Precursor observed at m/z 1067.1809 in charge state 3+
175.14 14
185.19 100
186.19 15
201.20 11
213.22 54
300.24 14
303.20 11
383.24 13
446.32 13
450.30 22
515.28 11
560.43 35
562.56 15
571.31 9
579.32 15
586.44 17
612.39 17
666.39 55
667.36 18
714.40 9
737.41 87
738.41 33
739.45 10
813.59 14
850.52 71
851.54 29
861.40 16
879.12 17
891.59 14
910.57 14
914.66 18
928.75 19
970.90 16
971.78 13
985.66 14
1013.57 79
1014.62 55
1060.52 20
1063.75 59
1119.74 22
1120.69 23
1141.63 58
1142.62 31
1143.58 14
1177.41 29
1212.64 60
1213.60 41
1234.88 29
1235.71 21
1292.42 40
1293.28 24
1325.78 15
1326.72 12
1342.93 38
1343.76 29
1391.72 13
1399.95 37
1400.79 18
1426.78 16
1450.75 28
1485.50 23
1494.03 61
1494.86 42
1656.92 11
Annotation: 175.14 y1+ +R | 303.20 y2+ +Q | 450.30 y3+ +F | 579.32 y4+ +E | 666.39 y5+ +S | 737.41 y6+ +A | 850.52 y7+ +L | 1013.57 y8+ +Y | 1141.63 y9+ +Q | 571.31 y9++ | 1212.64 y10+ +A | 1325.78 y11+ +L | 1426.78 y12+ +T | 1656.92 y14+ +TE | 970.90 y16++ +HF | 1063.75 y19++ +GGA | 1292.42 y23++ | 1342.93 y24++ +T | 1399.95 y25++ +N | 1450.75 y26++ +T | 1494.03 y27++ +S | 213.22 b2+ +VL | 300.24 b3+ +S | 201.20 b4++ +T | 515.28 b5+ +N | 383.24 b4-H2O+ | 714.40 b7-NH3+ | 985.66 b19-H2O++ | 185.19 a2+ | 667.36 y5+ iso1 | 738.41 y6+ iso1 | 851.54 y7+ iso1 | 1014.62 y8+ iso1 | 1142.62 y9+ iso1 | 1213.60 y10+ iso1 | 1326.72 y11+ iso1
Leading candidate: VLSTNTDDN[Deamidated]IGGAHFTETLAQYLASEFQR
Conf.: 0.65
Lower-ranked matches: VLSTNTDDNIGGAHFTETLAQYLASEFQR at M+1 (prob. 0.10); VLSTN[Deamidated]TDDNIGGAHFTETLAQYLASEFQR (prob. 0.05); none of these (prob. 0.20)
Protein match: Heat shock 70 kDa protein 14 (HSPA14, Q0VDF9)
Protein's organism: Homo sapiens
Neutral mass: 3198.521 Da

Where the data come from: Source organism: Homo sapiens. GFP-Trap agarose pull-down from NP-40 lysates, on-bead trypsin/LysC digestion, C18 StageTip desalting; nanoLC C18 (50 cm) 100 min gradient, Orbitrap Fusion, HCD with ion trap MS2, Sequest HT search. Sample details: strain: HEK293T; material: cells; extract: GFP-Trap immunoprecipitate, on-bead tryptic digest. The proteins underwent trypsin digestion. The instrument was Orbitrap Fusion, and the fragmentation method was HCD. MS2 resolution: low (0.5 m/z tolerance).